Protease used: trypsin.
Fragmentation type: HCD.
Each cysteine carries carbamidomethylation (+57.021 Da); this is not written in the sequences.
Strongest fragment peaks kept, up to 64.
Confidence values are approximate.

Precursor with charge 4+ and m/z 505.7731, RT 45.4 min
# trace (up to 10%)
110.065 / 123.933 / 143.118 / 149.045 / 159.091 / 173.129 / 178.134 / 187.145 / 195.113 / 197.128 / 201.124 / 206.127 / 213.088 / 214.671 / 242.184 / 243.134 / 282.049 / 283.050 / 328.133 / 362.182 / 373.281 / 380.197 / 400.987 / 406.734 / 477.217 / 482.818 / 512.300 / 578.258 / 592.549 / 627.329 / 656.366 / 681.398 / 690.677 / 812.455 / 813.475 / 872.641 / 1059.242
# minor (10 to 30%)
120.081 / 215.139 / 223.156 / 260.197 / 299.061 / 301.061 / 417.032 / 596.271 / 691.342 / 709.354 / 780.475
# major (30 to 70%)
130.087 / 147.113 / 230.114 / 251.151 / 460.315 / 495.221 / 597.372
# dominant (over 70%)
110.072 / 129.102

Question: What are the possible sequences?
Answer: HLEDTLKELESQHSILK
Conf.: high, 99%
Next best: n/a

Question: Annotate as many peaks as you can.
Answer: 147.113 y1 | 260.197 y2 | 373.281 y3 | 187.145 y3++ | 460.315 y4 | 597.372 y5 | 812.455 y7 | 406.734 y7++ | 656.366 y11++ | 251.151 b2 | 380.197 b3 | 495.221 b4 | 596.271 b5 | 709.354 b6 | 129.102 y1-H2O | 130.087 y1-NH3 | 242.184 y2-H2O | 362.182 b3-H2O | 578.258 b5-H2O | 691.342 b6-H2O | 223.156 a2 | 173.129 int SI-CO | 197.128 int TL-H2O | 201.124 int SI | 215.139 int TL | 243.134 int LE | 110.072 imm(H)

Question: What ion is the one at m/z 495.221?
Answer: m/z 495.221 is identified as b4, representing the first 4 residues (HLED), charge 1+.

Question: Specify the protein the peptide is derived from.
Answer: GRIP and coiled-coil domain-containing protein 2 (GCC2, Q8IWJ2), residues 336 to 352.